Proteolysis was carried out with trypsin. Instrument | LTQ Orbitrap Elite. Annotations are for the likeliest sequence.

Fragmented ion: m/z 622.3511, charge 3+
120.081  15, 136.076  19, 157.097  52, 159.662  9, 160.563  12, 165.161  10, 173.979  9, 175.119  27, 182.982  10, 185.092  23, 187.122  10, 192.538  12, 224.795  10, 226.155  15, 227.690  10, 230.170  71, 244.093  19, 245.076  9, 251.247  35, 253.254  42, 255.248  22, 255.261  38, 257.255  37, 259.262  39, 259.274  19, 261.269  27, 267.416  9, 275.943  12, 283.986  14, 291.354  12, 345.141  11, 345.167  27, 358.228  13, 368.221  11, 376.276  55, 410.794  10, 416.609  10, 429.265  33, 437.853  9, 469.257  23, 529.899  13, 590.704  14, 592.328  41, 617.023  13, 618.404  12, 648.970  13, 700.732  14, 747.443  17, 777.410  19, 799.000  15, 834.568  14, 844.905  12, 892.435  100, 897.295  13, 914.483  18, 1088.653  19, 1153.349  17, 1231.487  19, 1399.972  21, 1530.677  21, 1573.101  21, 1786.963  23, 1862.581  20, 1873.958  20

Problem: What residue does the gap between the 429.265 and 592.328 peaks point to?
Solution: Between the peaks lies a gap of 163.063, matching tyrosine (Y), for which the residue mass is 163.063.

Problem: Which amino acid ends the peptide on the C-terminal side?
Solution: It is lysine (K).

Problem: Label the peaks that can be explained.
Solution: 136.08 Imm-Y; 230.17 whole tag; 358.23 b(1); 376.28 y(1); 429.27 b(2); 592.33 b(3); 618.40 y(3); 747.44 y(4); 777.41 b(5); 892.44 b(6)

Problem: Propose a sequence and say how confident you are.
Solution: [+229.1629]-QAYGQDLIEELK[+229.1629]
Confidence: very strong, 99%

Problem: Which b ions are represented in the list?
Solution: b1, b2, b3, b5 and b6.

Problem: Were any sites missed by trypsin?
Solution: None present.

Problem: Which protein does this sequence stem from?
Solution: Annexin (MGAL_10B044679, A0A8B6DAC4), residues 45 to 56.

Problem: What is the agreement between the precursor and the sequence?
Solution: The calculated m/z is 622.3522, so the error is -1.8 ppm.